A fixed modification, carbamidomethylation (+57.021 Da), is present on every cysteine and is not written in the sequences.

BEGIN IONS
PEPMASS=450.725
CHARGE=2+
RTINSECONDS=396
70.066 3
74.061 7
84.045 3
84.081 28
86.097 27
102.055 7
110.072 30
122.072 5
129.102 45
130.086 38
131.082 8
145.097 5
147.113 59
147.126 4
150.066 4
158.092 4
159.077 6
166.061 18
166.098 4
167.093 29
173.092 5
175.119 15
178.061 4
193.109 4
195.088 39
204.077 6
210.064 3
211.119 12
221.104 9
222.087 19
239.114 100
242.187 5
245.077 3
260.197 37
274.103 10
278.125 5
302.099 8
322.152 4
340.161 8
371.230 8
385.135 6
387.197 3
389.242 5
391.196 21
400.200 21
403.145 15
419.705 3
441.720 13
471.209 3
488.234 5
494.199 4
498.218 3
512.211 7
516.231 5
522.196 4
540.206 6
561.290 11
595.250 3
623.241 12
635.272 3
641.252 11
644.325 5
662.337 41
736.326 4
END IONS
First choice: THTGDELK
Confidence: confident, 99%
Theoretical neutral mass: 899.4349 Da | Intensity explained: 74% | Protein: SH3 domain-containing protein (eps-8, A0A4V6M3U0) | Position in protein: 907-914 | Measured neutral mass: 899.435 Da
Ions assigned: 74.061 is a1, 84.045 is Imm-E-18, 84.081 is Imm-K-17, 86.097 is Imm-L/I, 102.055 is Imm-E, 110.072 is Imm-H, 129.102 is y1-18, 130.086 is y1-17, 131.082 is int(TG-28), 147.113 is y1, 159.077 is int(TG), 211.119 is a2, 221.104 is b2-18, 239.114 is b2, 242.187 is y2-18, 245.077 is int(DE), 260.197 is y2, 274.103 is int(TGD), 302.099 is int(GDE), 322.152 is b3-18, 340.161 is b3, 371.230 is y3-18, 389.242 is y3, 391.196 is y7-18^2+, 400.200 is y7^2+, 403.145 is int(TGDE), 441.720 is prec-18^2+, 494.199 is b5-18, 512.211 is b5, 561.290 is y5, 623.241 is b6-18, 641.252 is b6, 644.325 is y6-18, 662.337 is y6, 736.326 is b7-18

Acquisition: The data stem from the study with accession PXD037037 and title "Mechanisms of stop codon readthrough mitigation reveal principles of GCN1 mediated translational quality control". The study covers Caenorhabditis elegans and Homo sapiens. Proteolysis was carried out with trypsin. Peptides were fragmented with HCD and the spectra were recorded on Q Exactive HF.